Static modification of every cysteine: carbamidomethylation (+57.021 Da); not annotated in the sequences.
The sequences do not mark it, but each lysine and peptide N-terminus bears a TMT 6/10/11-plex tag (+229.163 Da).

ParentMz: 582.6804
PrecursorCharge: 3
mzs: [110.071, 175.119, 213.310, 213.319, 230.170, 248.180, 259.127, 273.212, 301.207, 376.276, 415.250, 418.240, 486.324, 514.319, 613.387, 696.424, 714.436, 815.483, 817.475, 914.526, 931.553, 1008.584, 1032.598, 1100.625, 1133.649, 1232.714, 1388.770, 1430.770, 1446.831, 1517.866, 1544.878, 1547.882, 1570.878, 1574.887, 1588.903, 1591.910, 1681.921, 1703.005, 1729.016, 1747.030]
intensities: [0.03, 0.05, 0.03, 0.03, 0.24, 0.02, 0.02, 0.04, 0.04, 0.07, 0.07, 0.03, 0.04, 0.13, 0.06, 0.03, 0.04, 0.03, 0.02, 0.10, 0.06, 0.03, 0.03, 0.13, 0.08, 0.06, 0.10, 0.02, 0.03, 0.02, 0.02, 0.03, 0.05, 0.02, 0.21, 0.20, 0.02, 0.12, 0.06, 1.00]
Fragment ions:
376.276 → y1 +K
931.553 → y6
1032.598 → y7 +T
1133.649 → y8 +T
1232.714 → y9 +V
301.207 → b1 +A
415.250 → b2 +N
514.319 → b3 +V
613.387 → b4 +V
714.436 → b5 +T
815.483 → b6 +T
1100.625 → b9 +PST
817.475 → y5-NH3
914.526 → y6-NH3
696.424 → b5-H2O
273.212 → a1
486.324 → a3
230.170 → tag ion
Sequences that fit:
1. ANVVTTPSTNRK - firm, 99%
Mods: only the fixed ones
Calculated monoisotopic mass: 1745.0201 Da
Intensity explained: 37%
Bonds covered: 8 of 11
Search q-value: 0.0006
Organism: Homo sapiens
Measured neutral mass: 1745.019 Da
Residues whose order the peaks leave open: P7-T9, N10-R11

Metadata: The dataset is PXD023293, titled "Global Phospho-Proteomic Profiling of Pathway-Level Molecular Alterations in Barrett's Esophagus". Species of origin: Homo sapiens. Conditions of this sample: material: esophageal biopsy; multiplexed: Barrett's esophagus, paired adjacent normal and non-Barrett's control biopsies. Protein cleavage by trypsin. Instrument for these spectra: Q Exactive HF-X. The software merged each recognised isotope cluster into one peak at charge 1.